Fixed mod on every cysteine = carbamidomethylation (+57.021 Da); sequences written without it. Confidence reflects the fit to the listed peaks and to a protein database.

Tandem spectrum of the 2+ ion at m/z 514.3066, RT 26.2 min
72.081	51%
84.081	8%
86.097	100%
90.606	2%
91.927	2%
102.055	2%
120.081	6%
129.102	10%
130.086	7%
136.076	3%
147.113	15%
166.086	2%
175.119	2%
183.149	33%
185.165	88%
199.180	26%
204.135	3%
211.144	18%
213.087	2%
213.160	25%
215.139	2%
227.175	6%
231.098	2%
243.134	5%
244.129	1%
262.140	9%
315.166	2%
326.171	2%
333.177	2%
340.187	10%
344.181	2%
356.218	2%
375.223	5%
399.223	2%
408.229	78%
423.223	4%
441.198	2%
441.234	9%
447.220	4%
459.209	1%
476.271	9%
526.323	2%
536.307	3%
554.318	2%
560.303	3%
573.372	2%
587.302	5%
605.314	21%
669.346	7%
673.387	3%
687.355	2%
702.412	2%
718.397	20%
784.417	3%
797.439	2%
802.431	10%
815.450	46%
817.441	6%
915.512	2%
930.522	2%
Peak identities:
  147.113 y1+
  262.140 y2+
  375.223 y3+
  476.271 y4+
  605.314 y5+
  718.397 y6+
  815.450 y7+
  408.229 y7++
  213.160 b2+
  129.102 y1-H2O+
  130.086 y1-NH3+
  244.129 y2-H2O+
  587.302 y5-H2O+
  797.439 y7-H2O+
  399.223 y7-H2O++
  185.165 a2+
  183.149 internal LP-CO
  211.144 internal LP
  213.087 internal ET-H2O
  215.139 internal TI
  231.098 internal ET
  243.134 internal LE
  326.171 internal LET-H2O
  340.187 internal PLE
  344.181 internal LET
  441.234 internal PLET
  459.209 internal ETID
  554.318 internal PLETI
  669.346 internal PLETID
  72.081 Imm-V
  84.081 Imm-K-NH3
  86.097 Imm-L/I
  102.055 Imm-E
Peptide call: VLPLETIDK [0.99]
PTMs: none
Error: +2.5 ppm
Intensity explained: 85%
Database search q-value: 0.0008
Protein: Uncharacterized protein (COPRO5265_0662, B5Y8B3)
Protein positions: 18-26
Taxon: Coprothermobacter proteolyticus
Neutral mass: 1026.599 Da
Residues the ladder does not order: V1-L2
Probably mixed in: VLDELTLAR [z=2] - y1+ 175.119, y5+ 573.372, y6+ 702.412, y7+ 817.441, y8+ 930.522

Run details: Recorded for this sample: organism: SEM1b microbial consortium (Ruminiclostridium thermocellum, Coprothermobacter proteolyticus, Methanothermobacter thermautotrophicus and others); material: cells from culture; medium: spruce cellulose medium; time: 13 h. Enzyme: trypsin. Which instrument and fragmentation? Q Exactive and HCD.